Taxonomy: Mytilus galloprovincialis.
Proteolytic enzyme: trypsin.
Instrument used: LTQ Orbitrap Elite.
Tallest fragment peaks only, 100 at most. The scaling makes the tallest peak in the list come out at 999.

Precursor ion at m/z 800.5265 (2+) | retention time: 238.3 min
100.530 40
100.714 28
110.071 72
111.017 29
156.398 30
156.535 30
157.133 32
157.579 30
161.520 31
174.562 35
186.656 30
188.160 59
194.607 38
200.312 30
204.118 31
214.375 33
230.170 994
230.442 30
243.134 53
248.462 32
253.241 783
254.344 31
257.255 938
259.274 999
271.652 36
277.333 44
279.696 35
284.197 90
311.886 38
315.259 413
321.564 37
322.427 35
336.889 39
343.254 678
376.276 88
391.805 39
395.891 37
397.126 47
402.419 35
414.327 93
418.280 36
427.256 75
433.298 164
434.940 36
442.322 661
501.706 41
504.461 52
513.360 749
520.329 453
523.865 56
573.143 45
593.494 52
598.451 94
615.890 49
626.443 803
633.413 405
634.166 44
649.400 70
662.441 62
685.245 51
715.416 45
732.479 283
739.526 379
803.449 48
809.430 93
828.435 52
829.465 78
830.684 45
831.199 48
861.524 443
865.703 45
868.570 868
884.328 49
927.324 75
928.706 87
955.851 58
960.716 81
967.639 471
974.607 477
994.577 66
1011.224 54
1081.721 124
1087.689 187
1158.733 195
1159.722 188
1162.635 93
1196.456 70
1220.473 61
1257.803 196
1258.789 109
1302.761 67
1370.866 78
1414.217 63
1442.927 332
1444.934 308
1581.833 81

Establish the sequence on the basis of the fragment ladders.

For the precursor at m/z 800.5265 in charge state 2+, the neutral mass is 1599.038 Da.

For the y series, read from the C-terminus and start from water plus a proton (19.018):
y1 376.276: +357.258 = K(+229.16)
y2 433.298: +57.022 = G
y3 520.329: +87.031 = S
y4 633.413: +113.084 = L/I
y5 732.479: +99.066 = V
y6 861.524: +129.045 = E
y7 974.607: +113.083 = L/I
y8 1087.689: +113.082 = L/I
y9 1158.733: +71.044 = A
y10 1257.803: +99.070 = V
MH+ exceeds the last y ion by 342.24, corresponding to L/I with the terminal +229.16

b series | from N-terminus | start H+ (1.007):
b1 343.254: +342.247 = L/I with the terminal +229.16
b2 442.322: +99.068 = V
b3 513.360: +71.038 = A
b4 626.443: +113.083 = L/I
b5 739.526: +113.083 = L/I
b6 868.570: +129.044 = E
b7 967.639: +99.069 = V

The matched peptide is (+229.16)-LVALIEVLSGK(+229.16), calculated mass 1599.038 Da. These steps cannot tell L from I.

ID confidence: 99%
Identified fragments:
230.170 → intact tag
243.134 → IE internal
284.197 → VAL internal
315.259 → a1
343.254 → b1
376.276 → y1
414.327 → a2
427.256 → ALIE internal
433.298 → y2
442.322 → b2
513.360 → b3
520.329 → y3
598.451 → a4
626.443 → b4
633.413 → y4
732.479 → y5
739.526 → b5
861.524 → y6
868.570 → b6
967.639 → b7
974.607 → y7
1087.689 → y8
1158.733 → y9
1257.803 → y10